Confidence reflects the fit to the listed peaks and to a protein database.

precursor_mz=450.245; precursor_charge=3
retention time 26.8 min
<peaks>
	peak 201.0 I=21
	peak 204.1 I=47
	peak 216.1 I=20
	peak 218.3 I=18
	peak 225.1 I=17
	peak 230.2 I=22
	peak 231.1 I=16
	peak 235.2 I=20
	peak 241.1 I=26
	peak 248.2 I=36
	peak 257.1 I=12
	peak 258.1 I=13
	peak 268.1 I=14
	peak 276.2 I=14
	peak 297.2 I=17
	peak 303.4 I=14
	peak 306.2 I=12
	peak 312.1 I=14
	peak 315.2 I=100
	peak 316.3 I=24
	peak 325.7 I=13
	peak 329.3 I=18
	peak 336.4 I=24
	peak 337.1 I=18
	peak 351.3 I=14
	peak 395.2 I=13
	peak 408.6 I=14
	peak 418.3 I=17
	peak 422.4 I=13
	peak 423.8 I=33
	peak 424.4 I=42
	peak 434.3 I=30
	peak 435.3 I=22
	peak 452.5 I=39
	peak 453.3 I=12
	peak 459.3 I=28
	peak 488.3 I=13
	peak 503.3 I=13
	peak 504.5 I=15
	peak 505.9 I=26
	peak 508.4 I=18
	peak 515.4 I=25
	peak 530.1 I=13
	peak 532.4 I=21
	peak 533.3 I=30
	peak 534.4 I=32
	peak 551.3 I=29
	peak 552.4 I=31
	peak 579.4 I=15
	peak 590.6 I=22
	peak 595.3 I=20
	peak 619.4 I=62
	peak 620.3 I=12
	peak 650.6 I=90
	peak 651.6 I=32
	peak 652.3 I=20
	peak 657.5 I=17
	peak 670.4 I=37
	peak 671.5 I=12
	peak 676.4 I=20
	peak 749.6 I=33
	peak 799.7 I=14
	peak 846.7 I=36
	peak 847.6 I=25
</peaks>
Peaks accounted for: 218.3 [y2]; 315.2 [y3]; 452.5 [y4]; 551.3 [y5]; 650.6 [y6]; 749.6 [y7]; 846.7 [y8]; 423.8 [y8++]; 303.4 [b3]; 503.3 [b5]; 434.3 [y4-H2O]; 453.3 [y4 M+1]; 651.6 [y6 M+1]
Interpretation: SSQEAPVVVHPAK, probability 0.99
Mods: none
Molecular formula: C59H97N17O19
Bond coverage: 8 of 12
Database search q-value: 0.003
Measured neutral mass: 1347.713 Da

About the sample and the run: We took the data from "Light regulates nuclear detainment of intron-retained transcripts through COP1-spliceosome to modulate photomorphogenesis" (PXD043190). Source organism: Arabidopsis thaliana. The sample: genotype: DCS4 overexpression (Flag tag); treatment: immunoprecipitation bait DCS4 (Flag tag). The digesting enzyme was trypsin. MS/MS on Orbitrap Fusion, fragmentation by HCD. Expect fragment mass errors of up to 0.5 m/z.